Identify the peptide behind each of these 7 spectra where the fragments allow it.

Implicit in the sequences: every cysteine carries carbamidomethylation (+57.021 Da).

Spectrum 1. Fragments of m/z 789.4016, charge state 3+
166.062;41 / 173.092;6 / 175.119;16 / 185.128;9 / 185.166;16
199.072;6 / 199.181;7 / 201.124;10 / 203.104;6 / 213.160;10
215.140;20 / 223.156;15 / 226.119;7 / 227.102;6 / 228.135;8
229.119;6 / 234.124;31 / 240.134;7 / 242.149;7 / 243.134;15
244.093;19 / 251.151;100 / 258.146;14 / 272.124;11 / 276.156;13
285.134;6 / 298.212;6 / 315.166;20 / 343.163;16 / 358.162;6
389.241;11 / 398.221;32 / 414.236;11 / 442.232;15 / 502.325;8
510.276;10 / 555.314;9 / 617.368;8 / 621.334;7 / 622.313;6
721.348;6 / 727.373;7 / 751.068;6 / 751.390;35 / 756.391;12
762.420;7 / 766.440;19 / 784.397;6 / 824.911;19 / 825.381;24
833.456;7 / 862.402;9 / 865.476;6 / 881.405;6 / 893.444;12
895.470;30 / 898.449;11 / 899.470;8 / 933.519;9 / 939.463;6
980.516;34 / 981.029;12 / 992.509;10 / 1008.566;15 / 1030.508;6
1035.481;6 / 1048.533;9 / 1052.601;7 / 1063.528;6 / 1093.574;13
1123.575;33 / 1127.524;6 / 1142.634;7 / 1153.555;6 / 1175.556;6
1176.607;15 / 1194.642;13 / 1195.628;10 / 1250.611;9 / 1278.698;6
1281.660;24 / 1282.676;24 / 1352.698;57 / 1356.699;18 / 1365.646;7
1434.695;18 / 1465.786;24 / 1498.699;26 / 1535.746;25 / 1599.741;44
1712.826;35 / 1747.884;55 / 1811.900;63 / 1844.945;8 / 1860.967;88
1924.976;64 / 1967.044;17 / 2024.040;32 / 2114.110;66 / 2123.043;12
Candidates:
#1 AGDVVIVLTGWRPGSGYTNTM[+15.9949]R (0.85)
PTMs: oxidation on M21 | Formula: C103H164N30O32S | Monoisotopic mass: 2365.1849 Da | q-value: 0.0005 | Protein: Pyruvate kinase PKM isoform X1 (pkma, A0AC58HSQ6)
Fragment matches: 1924.98 = y17, 1811.90 = y16, 1599.74 = y14, 1712.83 = y15, 2024.04 = y18, 1498.70 = y13, 1535.75 = y14-64, 315.17 = a4, 244.09 = b3, 1434.70 = y13-64, 343.16 = b4, 175.12 = y1, 442.23 = b5, 414.24 = a5, 555.31 = b6, 721.35 = y12^2+, 203.10 = y3-18^2+

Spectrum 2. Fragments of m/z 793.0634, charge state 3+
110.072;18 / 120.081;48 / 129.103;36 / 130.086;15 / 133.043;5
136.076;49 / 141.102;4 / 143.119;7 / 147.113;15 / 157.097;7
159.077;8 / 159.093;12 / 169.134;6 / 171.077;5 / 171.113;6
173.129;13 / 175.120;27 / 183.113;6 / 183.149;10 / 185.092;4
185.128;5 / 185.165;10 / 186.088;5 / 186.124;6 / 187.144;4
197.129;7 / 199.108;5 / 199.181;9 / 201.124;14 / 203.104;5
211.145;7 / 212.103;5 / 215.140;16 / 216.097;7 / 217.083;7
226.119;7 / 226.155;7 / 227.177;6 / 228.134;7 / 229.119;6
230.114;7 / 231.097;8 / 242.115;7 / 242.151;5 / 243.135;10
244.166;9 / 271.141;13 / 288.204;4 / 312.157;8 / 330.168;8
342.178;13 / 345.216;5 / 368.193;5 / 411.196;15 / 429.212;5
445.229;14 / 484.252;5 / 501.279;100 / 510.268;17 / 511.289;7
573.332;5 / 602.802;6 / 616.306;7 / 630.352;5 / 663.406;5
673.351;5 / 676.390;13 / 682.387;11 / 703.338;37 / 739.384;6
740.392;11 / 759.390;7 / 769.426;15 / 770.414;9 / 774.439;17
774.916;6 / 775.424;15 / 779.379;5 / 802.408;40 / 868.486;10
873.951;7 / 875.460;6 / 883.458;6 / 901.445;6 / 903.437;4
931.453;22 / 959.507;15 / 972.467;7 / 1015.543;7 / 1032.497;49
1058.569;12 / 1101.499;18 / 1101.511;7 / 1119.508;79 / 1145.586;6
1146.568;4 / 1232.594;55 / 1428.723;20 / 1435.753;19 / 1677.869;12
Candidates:
#1 DEHLHTGLSELLTEVSDPQTR (0.90)
PTMs: none | Formula: C100H161N29O38 | Monoisotopic mass: 2376.1557 Da | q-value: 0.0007 | Protein: Serpin H1b isoform X1 (serpinh1b, A0AC58HA26)
Fragment matches: 501.28 = y4, 1119.51 = b10, 1232.59 = b11, 1032.50 = y9, 802.41 = y7, 703.34 = y6, 175.12 = y1, 931.45 = y8, 1428.72 = b13-18, 110.07 = Imm-H, 1101.50 = b10-18, 330.17 = int(LSE), 312.16 = int(LSE-18), 616.31 = y5, 217.08 = a2, 1145.59 = y10, 779.38 = b14-18^2+, 484.25 = y4-17, 903.44 = b8

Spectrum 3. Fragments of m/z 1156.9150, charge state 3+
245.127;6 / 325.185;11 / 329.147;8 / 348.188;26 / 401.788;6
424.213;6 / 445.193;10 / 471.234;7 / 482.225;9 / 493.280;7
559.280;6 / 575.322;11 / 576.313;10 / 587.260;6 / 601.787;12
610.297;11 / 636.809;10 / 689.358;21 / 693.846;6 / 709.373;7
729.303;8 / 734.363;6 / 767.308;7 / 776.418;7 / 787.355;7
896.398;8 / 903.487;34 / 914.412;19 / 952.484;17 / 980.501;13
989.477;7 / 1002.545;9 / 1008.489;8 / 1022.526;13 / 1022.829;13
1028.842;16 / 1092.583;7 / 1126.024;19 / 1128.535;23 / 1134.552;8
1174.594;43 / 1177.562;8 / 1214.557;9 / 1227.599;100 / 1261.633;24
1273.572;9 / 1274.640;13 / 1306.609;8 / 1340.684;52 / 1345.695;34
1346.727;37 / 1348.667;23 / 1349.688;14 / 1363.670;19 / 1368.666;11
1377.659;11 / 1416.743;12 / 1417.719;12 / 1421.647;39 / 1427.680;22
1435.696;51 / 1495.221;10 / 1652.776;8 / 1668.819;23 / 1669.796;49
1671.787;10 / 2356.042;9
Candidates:
#1 TDTCLHSVTLVISGTTISFSSSGDVTLNNINSK (0.90)
PTMs: only the fixed ones | Formula: C146H242N40O55S | Monoisotopic mass: 3467.7090 Da | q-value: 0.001 | Protein: Mucin 5.1, oligomeric mucus/gel-forming (muc5.1, X1WBL9)
Fragment matches: 1227.60 = b11, 1340.68 = b12, 1435.70 = y14, 1669.80 = y16, 1174.59 = y11, 903.49 = y8, 348.19 = y3, 1261.63 = y12, 1348.67 = y13, 1668.82 = b16-18, 1128.54 = b10, 689.36 = y6, 914.41 = b8, 1002.55 = y9, 1652.78 = y16-17, 896.40 = b8-18

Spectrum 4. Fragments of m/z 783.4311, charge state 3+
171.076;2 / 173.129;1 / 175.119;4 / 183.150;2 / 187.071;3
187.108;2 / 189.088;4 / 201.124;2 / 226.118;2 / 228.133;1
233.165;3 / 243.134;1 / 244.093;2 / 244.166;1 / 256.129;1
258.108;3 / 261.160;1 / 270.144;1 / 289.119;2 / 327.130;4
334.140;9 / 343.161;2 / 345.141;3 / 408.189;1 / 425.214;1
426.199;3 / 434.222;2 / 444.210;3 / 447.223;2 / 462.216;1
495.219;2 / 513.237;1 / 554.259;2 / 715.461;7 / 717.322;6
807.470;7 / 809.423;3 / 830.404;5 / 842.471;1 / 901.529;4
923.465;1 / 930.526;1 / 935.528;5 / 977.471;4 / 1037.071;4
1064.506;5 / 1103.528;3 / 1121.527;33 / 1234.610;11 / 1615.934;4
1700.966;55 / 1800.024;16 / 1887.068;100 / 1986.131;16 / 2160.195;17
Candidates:
#1 TSSSVSVSGLNVSLLSDLSALRR (0.90)
PTMs: none | Formula: C98H174N30O36 | Monoisotopic mass: 2347.2707 Da | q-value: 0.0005 | Protein: Desmoplakin-A (dspa, A0A8M2BID5)
Fragment matches: 1887.07 = y18, 1700.97 = y16, 2160.20 = y21, 1800.02 = y17, 1986.13 = y19, 807.47 = y15^2+, 715.46 = y6, 935.53 = y18-17^2+, 189.09 = b2, 175.12 = y1, 345.14 = b4-18, 258.11 = b3-18, 444.21 = b5-18, 187.11 = int(SV), 201.12 = int(SL), 434.22 = a5, 171.08 = b2-18, 173.13 = int(SL-28), 228.13 = int(LN), 462.22 = b5, 842.47 = y16-17^2+

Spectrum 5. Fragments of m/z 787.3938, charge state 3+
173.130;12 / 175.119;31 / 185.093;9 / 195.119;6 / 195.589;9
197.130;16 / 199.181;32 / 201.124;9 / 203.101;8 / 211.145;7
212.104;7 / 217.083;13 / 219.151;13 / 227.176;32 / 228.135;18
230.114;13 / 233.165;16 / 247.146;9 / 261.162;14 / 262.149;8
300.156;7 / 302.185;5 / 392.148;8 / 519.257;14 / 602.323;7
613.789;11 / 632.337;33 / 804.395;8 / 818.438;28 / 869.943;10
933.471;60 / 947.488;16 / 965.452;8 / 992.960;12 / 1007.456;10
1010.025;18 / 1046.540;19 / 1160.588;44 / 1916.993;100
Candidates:
#1 TQSEDINDALLNLDSVLQESR (0.90)
PTMs: none | Formula: C97H162N28O40 | Monoisotopic mass: 2359.1503 Da | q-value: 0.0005 | Protein: Integrin beta-4 isoform X1 (itgb4, A0AC58G6C8)
Fragment matches: 933.47 = y8, 1160.59 = y10, 632.34 = y5, 175.12 = y1, 818.44 = y7, 1046.54 = y9, 519.26 = y4, 230.11 = b2, 262.15 = y2, 212.10 = b2-18, 300.16 = int(DAL)

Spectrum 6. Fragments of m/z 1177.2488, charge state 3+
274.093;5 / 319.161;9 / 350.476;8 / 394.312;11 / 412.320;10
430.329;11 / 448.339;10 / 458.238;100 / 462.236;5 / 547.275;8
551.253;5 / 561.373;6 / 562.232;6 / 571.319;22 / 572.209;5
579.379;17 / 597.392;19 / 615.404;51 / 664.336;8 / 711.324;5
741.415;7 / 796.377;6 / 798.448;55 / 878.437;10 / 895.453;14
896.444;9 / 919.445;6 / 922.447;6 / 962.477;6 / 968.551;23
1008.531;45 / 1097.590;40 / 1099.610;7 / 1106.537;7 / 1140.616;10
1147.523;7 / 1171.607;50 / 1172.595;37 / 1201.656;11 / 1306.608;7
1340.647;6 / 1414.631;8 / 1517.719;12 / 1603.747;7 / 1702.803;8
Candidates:
#1 LSEIHTDVLYPSLNSSAFDDEVEGLGGLLPEGR (0.90)
PTMs: none | Formula: C155H241N39O55 | Monoisotopic mass: 3528.7260 Da | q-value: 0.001 | Protein: Alpha-1,3/1,6-mannosyltransferase ALG2 (alg2, F1QPS1)
Fragment matches: 458.24 = y4, 798.45 = y8, 1171.61 = b10, 1008.53 = b9, 1097.59 = y11, 968.55 = y10, 571.32 = y5, 895.45 = b8, 878.44 = y17-18^2+, 1702.80 = y16, 741.42 = y7, 922.45 = y18-17^2+, 796.38 = b7

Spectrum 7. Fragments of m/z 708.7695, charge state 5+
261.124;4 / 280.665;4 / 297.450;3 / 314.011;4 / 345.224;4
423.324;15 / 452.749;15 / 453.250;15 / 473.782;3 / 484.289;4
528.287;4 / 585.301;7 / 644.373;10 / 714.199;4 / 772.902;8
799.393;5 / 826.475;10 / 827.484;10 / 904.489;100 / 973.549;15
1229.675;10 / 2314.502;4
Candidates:
#1 IRDVLTQFVEASNAYLEQFSPNIPYVQELR (0.60)
Fragment matches: 904.49 = y7, 453.25 = y7^2+ 13C, 452.75 = y7^2+, 973.55 = b8, 644.37 = y5, 827.48 = b7 13C, 826.48 = b7, 772.90 = b14^2+, 585.30 = int(PNIPY), 484.29 = b4, 261.12 = int(PY)

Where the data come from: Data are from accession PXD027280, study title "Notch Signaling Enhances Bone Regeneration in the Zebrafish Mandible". Taxon: Danio rerio. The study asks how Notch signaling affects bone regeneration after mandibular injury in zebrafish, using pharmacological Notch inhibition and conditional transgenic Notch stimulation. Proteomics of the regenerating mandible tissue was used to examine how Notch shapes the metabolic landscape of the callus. Enzyme: trypsin. Note that the instrument was Q Exactive HF. Peaks come from MaxQuant's processed lists, in which most multiply charged fragments are given as 1+.